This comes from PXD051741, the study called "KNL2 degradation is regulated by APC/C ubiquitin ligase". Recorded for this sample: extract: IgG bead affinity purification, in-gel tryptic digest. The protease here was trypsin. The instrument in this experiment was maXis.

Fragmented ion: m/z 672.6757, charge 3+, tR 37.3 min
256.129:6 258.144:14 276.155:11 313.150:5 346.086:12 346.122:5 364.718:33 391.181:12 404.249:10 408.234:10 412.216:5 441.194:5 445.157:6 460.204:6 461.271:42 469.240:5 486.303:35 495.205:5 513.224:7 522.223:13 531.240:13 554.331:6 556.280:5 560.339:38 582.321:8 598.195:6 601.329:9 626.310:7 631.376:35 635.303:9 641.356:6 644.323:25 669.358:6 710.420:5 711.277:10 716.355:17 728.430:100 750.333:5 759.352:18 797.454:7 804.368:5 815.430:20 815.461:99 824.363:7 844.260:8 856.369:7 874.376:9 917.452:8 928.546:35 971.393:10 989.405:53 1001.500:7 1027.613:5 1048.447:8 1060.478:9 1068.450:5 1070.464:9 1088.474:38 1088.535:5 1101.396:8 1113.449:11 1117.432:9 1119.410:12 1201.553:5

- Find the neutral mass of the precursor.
  Result 2015.005 Da; calc: (m/z − 1.00728) × 3.

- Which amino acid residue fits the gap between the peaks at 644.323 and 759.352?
  Observed 115.029, residue mass 115.027, matched to aspartate (D).

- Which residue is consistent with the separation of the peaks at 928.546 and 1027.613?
  It works out to 99.067, which fits valine (V) (residue mass 99.068).

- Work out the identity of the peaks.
  404.249 -> y(4), 461.271 -> y(5), 560.339 -> y(6), 631.376 -> y(7), 728.430 -> y(8), 364.718 -> y(8)++, 815.461 -> y(9), 408.234 -> y(9)++, 928.546 -> y(10), 1027.613 -> y(11), 460.204 -> b(4), 531.240 -> b(5), 644.323 -> b(6), 759.352 -> b(7), 874.376 -> b(8), 989.405 -> b(9), 495.205 -> b(9)++, 1088.474 -> b(10), 1201.553 -> b(11), 710.420 -> y(8)-H2O, 797.454 -> y(9)-H2O, 313.150 -> b(3)-H2O, 513.224 -> b(5)-H2O, 626.310 -> b(6)-H2O, 856.369 -> b(8)-H2O, 971.393 -> b(9)-H2O, 1070.464 -> b(10)-H2O, 1060.478 -> a(10), 256.129 -> int SPA, 258.144 -> int SGI, 346.086 -> int DN(+0.98)D, 412.216 -> int PAVGS, 445.157 -> int DN(+0.98)DV, 469.240 -> int PAVGSG

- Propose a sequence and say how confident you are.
  DKSEAIDN(+0.98)DVISPAVGSGIK, probability 0.99